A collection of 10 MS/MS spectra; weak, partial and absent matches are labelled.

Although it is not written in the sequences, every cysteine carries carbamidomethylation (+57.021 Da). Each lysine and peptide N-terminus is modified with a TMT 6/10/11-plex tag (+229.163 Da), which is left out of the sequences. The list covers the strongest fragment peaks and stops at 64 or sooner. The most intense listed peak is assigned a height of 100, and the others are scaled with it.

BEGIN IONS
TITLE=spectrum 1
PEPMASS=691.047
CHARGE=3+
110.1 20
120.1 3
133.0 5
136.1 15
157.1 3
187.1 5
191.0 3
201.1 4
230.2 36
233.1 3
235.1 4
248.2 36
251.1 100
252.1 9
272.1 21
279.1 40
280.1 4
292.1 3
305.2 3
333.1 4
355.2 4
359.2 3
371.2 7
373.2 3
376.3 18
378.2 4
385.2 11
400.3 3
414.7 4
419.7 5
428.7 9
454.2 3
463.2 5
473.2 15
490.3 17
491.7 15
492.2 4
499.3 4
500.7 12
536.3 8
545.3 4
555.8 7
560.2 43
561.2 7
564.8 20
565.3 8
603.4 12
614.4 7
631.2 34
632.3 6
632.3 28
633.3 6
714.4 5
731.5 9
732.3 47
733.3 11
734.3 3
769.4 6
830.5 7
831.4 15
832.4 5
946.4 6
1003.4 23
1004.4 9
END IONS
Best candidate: EASN[Deamidated]HSSGAGLVQINK (prob. 99%)
PTMs: deamidation on N4
Share of listed intensity explained: 23%
Order not shown by the fragments: E1-H5, S7-L11
Matched peaks:
immonium H 110.1
y1 376.3
b5 2+ 385.2
b6 2+ 428.7
y2-NH3 473.2
y2 490.3
b8-H2O 2+ 491.7
b3-H2O 499.3
b8 2+ or y7 2+ 500.7
b10 2+ or y9 2+ 564.8
y3 603.4
b4-H2O 614.4
y4-NH3 714.4
y4 731.5
b5 769.4
y5 830.5

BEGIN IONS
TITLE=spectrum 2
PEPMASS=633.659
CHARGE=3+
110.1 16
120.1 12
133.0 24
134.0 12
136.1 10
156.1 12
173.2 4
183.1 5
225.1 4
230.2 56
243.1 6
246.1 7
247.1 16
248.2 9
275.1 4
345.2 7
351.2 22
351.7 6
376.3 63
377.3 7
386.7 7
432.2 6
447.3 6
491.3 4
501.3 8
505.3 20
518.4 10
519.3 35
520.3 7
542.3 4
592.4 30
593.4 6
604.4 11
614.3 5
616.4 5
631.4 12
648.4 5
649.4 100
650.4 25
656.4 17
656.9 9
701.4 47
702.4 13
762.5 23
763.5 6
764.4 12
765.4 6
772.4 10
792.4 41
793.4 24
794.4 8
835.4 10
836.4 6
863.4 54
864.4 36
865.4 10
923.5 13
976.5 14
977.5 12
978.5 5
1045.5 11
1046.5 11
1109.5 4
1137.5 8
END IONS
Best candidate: RDLSATS[Phospho]PPCQ[Deamidated]K (prob. 70%) / RDLSAT[Phospho]SPPCQ[Deamidated]K (prob. 10%) / RDLSAT[Phospho]SPPCQK picked at isotope +1 (prob. 5%)
Matched peaks under the best match:
b4 2+ 351.2
y1 376.3
y1 M+1 377.3
b5 2+ 386.7
b2 501.3
y2 505.3
b3 614.3
y3-NH3 648.4
b4 701.4
b4 M+1 702.4
y4 or b11 2+ 762.5
b5 772.4
b8 1137.5

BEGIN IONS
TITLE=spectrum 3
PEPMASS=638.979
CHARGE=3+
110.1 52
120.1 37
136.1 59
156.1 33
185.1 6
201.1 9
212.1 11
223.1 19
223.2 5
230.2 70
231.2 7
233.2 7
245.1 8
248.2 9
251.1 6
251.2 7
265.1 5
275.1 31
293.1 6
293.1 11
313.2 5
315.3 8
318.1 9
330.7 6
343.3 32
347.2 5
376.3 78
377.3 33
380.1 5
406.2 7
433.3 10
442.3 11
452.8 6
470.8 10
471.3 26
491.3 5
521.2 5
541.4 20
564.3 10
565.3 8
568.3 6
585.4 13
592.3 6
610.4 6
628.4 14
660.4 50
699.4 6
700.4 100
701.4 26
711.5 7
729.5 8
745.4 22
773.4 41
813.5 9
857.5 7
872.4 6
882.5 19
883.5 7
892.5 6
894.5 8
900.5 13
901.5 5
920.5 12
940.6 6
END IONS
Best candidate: M[Oxidation]YCLSSEET[Phospho]LK (prob. 70%) / M[Oxidation]YCLSS[Phospho]EETLK (prob. 15%) / M[Oxidation]YCLS[Phospho]SEETLK (prob. 5%)
Matched peaks under the best match:
immonium Y 136.1
y1 376.3
y2-H2O 471.3
b3 700.4
b3 M+1 701.4
b4 813.5
b5-H2O 882.5
b5-H2O M+1 883.5
b5 900.5
b5 M+1 901.5

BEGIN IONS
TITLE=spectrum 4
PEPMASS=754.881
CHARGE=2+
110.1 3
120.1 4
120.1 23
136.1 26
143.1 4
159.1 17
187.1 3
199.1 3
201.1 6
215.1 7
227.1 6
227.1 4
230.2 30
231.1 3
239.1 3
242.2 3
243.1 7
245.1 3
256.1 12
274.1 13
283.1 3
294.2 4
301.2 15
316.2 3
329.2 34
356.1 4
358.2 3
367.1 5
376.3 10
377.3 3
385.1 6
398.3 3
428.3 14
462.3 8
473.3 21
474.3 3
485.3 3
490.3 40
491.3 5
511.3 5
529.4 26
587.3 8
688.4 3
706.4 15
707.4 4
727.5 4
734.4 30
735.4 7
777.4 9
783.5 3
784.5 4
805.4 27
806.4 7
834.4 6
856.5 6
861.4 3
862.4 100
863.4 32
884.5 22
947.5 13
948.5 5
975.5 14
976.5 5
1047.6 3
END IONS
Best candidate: HS[Phospho]GN[Deamidated]VGRN[Deamidated]K (prob. 60%) / other (prob. 40%)
Matched peaks:
immonium H 110.1
y1 376.3
y1 M+1 377.3
y2-H2O 473.3
b4-H2O 688.4
b4 706.4
b5-H3PO4 707.4
a5 777.4
b5 805.4
b5 M+1 806.4
a6 834.4
b6 862.4
b6 M+1 863.4
y7 975.5
y7 M+1 976.5

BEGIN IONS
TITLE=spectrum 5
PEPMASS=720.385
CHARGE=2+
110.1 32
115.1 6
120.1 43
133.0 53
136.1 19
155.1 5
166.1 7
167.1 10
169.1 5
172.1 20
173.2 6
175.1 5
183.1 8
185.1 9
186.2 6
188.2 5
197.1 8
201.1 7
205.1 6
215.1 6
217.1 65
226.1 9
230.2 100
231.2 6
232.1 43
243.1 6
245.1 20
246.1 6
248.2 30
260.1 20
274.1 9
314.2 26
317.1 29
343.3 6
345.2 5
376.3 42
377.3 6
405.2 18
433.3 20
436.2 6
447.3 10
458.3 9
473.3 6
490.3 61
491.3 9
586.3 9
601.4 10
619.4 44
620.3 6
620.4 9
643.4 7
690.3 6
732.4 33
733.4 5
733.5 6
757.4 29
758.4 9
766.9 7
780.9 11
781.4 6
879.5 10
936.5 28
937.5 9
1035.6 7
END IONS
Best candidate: LM[Oxidation]Q[Deamidated]AMDQK (prob. 98%)
PTMs: oxidation on M2 and deamidation on Q3
Share of listed intensity explained: 21%
Order not shown by the fragments: Q3-A4, M5-D6
Matched peaks:
b1 343.3
y1 376.3
y1 M+1 377.3
b2-NH3 473.3
b2 490.3
b2 M+1 491.3
b3-H2O or y3-H2O 601.4
y3 or b3 619.4
b4 690.3
b6 936.5
b6 M+1 937.5

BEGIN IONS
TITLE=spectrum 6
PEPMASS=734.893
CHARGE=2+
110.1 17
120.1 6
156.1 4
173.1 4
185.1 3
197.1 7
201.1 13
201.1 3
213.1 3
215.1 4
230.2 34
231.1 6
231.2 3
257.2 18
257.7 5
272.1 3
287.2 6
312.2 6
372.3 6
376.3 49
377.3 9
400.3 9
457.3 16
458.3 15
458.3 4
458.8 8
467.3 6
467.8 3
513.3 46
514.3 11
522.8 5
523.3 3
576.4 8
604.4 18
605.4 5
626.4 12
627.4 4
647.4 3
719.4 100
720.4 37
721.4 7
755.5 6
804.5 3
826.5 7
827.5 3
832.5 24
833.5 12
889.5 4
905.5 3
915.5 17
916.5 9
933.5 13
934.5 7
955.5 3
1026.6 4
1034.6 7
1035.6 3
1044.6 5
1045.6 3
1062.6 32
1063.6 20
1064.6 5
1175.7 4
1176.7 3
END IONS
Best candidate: GGLM[Oxidation]N[Deamidated]LTTM[Oxidation]IR (prob. 95%)
PTMs: oxidation on M4, deamidation on N5 and oxidation on M9
Share of listed intensity explained: 38%
Order not shown by the fragments: G2-L3, M9-R11
Matched peaks:
b1 287.2
b3 457.3
a4 576.4
b4 604.4
b4 M+1 605.4
b5 719.4
b5 M+1 720.4
a6 804.5
b6 832.5
b6 M+1 833.5
a7 905.5
b7-H2O 915.5
b7 933.5
b7 M+1 934.5
b8 1034.6
b8 M+1 1035.6

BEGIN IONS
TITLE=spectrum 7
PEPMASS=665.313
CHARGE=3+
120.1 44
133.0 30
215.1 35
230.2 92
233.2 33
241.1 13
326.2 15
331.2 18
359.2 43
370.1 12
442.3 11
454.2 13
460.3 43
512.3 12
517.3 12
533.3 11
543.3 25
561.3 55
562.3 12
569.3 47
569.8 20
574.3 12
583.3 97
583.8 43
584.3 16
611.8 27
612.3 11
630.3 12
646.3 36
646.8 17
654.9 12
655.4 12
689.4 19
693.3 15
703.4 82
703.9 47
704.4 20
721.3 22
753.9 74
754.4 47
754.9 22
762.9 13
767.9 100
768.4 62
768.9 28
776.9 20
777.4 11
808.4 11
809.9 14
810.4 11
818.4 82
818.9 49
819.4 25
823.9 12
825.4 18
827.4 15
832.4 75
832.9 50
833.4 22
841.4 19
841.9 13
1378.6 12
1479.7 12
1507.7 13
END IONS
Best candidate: not identified

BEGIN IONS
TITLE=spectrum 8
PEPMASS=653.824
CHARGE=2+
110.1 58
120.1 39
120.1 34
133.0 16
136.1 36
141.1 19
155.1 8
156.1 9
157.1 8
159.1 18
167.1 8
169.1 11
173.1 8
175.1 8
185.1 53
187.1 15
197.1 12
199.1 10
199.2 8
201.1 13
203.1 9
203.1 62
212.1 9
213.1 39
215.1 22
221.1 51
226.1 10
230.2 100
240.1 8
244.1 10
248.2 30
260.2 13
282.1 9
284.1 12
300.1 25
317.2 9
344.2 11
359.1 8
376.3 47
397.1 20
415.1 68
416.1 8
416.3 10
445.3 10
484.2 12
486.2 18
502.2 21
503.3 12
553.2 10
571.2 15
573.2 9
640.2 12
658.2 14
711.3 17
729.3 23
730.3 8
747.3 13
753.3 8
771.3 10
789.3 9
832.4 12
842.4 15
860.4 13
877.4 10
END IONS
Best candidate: no confident match

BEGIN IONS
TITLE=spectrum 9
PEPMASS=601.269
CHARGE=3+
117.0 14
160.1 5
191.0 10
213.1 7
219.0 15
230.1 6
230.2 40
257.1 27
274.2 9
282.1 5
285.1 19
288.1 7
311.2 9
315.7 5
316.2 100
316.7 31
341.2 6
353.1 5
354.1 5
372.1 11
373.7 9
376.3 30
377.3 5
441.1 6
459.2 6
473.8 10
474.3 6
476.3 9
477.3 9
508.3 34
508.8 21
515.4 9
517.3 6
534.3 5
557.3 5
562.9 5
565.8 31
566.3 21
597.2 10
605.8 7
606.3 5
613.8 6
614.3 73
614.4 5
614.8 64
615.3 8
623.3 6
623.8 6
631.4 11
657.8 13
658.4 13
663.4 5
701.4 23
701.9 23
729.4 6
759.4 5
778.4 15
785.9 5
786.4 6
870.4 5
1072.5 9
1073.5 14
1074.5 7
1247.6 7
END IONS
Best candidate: no peptide assigned

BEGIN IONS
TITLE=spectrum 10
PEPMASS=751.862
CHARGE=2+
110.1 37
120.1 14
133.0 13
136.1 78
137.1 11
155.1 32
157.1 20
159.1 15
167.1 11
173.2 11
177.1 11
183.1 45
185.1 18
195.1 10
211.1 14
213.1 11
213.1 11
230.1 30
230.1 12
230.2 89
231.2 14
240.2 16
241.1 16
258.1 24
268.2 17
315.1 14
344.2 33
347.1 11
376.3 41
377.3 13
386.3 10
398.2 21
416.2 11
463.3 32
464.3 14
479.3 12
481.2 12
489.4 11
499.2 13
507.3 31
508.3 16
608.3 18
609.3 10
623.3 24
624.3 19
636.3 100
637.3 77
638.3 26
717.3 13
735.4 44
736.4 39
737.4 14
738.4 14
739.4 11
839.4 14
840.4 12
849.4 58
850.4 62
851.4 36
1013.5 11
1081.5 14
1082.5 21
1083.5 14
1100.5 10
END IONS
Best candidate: DYDDQM[Oxidation]NK (prob. 98%)
PTMs: oxidation on M6
Share of listed intensity explained: 12%
Order not shown by the fragments: D1-D3, Q5-M6
Matched peaks:
immonium Y 136.1
y1 376.3
y1 M+1 377.3
b3 623.3
b4 738.4
b6 1013.5

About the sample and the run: Taxonomy: Mus musculus. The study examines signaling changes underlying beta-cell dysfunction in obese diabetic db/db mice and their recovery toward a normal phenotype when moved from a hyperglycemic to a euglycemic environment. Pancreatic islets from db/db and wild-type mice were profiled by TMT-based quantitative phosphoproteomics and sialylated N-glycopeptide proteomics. MS2 resolution: low (0.5 m/z tolerance).